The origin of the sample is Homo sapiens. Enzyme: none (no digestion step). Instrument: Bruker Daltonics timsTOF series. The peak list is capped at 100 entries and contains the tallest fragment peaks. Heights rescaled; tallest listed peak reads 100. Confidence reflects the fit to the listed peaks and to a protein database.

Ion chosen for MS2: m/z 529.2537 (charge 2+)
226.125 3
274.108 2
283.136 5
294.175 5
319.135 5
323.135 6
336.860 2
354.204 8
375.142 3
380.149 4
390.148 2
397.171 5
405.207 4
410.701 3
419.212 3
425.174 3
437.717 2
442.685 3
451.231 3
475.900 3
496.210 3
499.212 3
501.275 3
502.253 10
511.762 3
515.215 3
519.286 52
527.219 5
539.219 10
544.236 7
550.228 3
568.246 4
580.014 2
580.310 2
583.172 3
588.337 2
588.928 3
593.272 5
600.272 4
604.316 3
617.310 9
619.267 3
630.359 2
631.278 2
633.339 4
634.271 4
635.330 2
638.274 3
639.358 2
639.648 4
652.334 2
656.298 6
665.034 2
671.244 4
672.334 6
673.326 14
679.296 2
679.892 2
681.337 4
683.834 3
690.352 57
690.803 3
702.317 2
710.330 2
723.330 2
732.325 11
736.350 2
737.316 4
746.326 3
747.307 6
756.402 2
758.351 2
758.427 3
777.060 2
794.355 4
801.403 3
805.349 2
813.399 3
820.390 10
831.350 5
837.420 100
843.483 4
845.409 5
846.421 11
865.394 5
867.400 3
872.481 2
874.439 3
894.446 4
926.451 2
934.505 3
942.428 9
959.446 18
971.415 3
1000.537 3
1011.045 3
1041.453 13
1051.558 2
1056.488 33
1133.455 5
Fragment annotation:
- y2 +KF, 294.175
- y4 +PQ, 519.286
- y5 +N, 633.339
- y6 +G, 690.352
- y7 +F, 837.420
- y7^2, 419.212
- b4, 425.174
- b5 +N, 539.219
- y3-NH3, 405.207
- y4-H2O, 501.275
- y4-NH3, 502.253
- y6-NH3, 673.326
- y7-NH3, 820.390
- y7-NH3^2, 410.701
- b7-H2O, 746.326
- b7-NH3, 747.307
- b8-H2O^2, 437.717
- internal FGN, 319.135
- internal PQK, 354.204
First choice: GYFGNPQKF
Chance of being right: 0.99
Mods: none; Molecular formula: C51H68N12O13; Calculated monoisotopic mass: 1056.5029 Da; Error: -9.5 ppm; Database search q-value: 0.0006; Protein: Laminin subunit alpha-3 (LAMA3, Q16787); Order taken from the database: G1-Y2, P6-Q7, K8-F9